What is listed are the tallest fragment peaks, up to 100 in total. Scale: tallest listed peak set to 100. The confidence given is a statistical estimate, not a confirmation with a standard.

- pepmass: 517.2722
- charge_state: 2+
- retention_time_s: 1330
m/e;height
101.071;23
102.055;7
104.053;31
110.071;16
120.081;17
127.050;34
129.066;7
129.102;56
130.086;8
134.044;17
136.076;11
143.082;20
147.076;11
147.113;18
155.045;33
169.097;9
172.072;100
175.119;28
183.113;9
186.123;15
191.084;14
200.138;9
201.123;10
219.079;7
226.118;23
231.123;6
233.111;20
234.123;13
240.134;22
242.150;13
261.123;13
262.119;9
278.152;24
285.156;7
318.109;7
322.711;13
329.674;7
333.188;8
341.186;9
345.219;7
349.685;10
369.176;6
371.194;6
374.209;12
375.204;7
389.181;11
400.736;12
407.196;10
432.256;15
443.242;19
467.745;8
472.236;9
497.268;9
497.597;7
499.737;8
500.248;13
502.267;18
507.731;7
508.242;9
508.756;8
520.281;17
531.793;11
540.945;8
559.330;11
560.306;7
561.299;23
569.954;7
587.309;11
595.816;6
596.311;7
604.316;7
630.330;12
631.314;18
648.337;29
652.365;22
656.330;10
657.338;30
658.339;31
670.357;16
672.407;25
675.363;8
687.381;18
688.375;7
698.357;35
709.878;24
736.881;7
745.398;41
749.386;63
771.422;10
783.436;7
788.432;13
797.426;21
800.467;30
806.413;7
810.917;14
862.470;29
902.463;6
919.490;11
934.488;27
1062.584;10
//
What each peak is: y1+ +K = 147.113 | y2+ +M = 278.152 | y3+ +E = 407.196 | y4+ +L = 520.281 | y5+ +Q = 648.337 | y6+ +T = 749.386 | y7+ +L = 862.470 | b2+ +GN = 172.072 | b3+ +L = 285.156 | y1-H2O+ = 129.102 | y1-NH3+ = 130.086 | y3-H2O+ = 389.181 | y4-H2O+ = 502.267 | y5-H2O+ = 630.330 | y5-NH3+ = 631.314 | b2-NH3+ = 155.045 | b4-NH3+ = 369.176 | prec-NH3++ = 508.756 | internal QLE = 371.194 | imm(Q) = 101.071 | imm(E) = 102.055 | imm(M) = 104.053
Candidates:
1) GNLTQLEMK [99%]
Modifications: none
Monoisotopic mass: 1032.5274 Da
Matched intensity: 33%
Precursor neutral mass: 1032.530 Da

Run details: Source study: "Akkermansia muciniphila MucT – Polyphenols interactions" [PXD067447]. Source species: Akkermansia muciniphila ATCC BAA-835. The sample: strain: MucT (ATCC BAA-835); material: cells; medium: basal medium; treatment: vehicle control; time: 12 h. The protease used was trypsin. The measurements used Orbitrap Exploris 480 as the mass spectrometer and HCD for fragmentation.